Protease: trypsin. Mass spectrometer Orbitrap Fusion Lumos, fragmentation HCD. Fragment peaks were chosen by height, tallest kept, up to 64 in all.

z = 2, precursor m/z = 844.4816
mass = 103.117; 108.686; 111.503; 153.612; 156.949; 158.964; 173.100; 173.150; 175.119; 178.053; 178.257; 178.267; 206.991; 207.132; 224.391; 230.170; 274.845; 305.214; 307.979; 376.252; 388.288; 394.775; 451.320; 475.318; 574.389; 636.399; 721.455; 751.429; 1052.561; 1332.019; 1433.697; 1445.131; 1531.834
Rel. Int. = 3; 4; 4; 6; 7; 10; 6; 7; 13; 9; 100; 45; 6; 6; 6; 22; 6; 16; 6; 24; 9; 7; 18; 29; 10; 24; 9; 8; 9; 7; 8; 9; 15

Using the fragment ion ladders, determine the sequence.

Since the precursor at m/z 844.4816 has charge 2+, its neutral mass is 1686.949 Da.

y series, read from the C-terminus, beginning at water plus a proton (19.018):
y1 451.320: +432.302 = K(+304.21)
y3 636.399: +185.079 = a gap that fits A + N, or G + Q (order open)
y4 751.429: +115.030 = D
Delta (MH+ - last y): 936.53 = an unassigned stretch

Reading the b ions from the N-terminus, with a proton (1.007) as the start:
b1 376.252: +375.245 = A with the terminal +304.21
b2 475.318: +99.066 = V
b3 574.389: +99.071 = V
b4 721.455: +147.066 = F
b? 1052.561: +331.106 = an unassigned stretch
Whole peptide (MH+, less water) minus the last b ion: 617.38 = an unassigned stretch

b 721.455 plus y 751.429 differs from the neutral mass plus two protons by 216.08 = a gap that fits D + T, or E + S (order open)

Putting the steps together: [TMTpro]-AVVF[gap 216.08]D[gap 185.079]K[TMTpro]. This is not a full sequence.

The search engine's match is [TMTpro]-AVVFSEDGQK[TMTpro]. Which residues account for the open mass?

SE accounts for the 216.08 gap (calc. 216.075).
GQ accounts for the 185.079 gap (calc. 185.080).
Whole peptide: calculated 1686.944 Da, measured 1686.949.

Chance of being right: 99%
Labelled peaks:
451.32  y1
636.40  y3
751.43  y4
376.25  b1
475.32  b2
574.39  b3
721.46  b4
1052.56  b7
305.21  whole tag